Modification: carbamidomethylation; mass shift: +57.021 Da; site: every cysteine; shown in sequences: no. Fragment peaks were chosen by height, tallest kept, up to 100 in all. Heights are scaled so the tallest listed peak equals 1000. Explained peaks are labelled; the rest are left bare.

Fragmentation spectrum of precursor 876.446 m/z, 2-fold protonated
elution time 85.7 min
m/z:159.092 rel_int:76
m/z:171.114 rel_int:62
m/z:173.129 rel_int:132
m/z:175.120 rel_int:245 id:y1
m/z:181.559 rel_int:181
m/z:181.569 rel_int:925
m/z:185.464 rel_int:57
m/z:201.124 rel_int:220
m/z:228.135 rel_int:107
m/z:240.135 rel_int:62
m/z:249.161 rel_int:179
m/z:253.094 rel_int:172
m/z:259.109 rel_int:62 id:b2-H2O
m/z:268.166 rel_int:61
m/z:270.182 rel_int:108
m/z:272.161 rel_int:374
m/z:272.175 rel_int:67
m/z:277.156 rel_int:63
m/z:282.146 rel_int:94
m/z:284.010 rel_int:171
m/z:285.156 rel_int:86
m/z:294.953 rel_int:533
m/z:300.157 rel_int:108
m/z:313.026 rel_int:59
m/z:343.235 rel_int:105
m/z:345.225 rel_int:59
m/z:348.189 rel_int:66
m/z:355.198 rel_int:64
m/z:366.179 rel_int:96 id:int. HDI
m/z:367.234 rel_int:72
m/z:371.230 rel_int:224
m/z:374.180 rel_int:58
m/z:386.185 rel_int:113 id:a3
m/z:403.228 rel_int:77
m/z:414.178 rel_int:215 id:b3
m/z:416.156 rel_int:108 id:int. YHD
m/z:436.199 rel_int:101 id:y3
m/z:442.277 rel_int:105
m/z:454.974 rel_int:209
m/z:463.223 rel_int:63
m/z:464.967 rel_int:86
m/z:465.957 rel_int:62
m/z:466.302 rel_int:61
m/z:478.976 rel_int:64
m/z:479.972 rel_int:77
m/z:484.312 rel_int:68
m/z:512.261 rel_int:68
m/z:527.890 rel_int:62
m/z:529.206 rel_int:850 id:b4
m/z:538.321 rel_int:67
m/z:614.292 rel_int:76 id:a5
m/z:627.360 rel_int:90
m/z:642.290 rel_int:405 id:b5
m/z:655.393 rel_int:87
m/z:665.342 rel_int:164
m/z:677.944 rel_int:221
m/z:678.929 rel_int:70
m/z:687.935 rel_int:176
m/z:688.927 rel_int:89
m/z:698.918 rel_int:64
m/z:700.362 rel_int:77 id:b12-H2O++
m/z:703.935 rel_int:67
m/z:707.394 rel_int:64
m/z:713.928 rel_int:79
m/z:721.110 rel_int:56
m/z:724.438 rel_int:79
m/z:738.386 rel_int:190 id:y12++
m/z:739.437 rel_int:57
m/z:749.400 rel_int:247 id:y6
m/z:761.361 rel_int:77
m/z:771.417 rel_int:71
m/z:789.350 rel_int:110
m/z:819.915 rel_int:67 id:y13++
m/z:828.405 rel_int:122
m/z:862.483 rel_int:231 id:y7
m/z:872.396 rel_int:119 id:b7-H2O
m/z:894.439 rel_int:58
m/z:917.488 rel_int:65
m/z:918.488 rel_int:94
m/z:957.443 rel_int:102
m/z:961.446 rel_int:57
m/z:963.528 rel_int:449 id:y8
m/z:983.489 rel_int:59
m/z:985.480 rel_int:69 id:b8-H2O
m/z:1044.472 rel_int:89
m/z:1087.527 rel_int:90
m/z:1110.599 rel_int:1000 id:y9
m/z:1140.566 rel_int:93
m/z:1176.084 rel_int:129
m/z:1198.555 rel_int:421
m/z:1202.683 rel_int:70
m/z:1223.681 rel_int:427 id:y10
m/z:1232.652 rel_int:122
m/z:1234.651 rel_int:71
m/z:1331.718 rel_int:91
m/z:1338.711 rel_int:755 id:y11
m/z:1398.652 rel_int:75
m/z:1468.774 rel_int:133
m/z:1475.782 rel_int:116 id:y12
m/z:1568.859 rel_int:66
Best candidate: [Acetyl]-AYHDIFTITLVTCR, probability 0.90
Modified residues: acetylation on the N-terminus
Chemical formula: C79H122N20O23S
Theoretical neutral mass: 1750.8712 Da
Neutral mass: 1750.877 Da
Residues the ladder does not order: T9-V11, T12-C13

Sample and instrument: This one is from Saccharomyces cerevisiae. Sample conditions: material: cells; medium: medium lacking leucine and uracil. Cleavage enzyme: trypsin. Recorded with HCD fragmentation (instrument: Orbitrap Eclipse).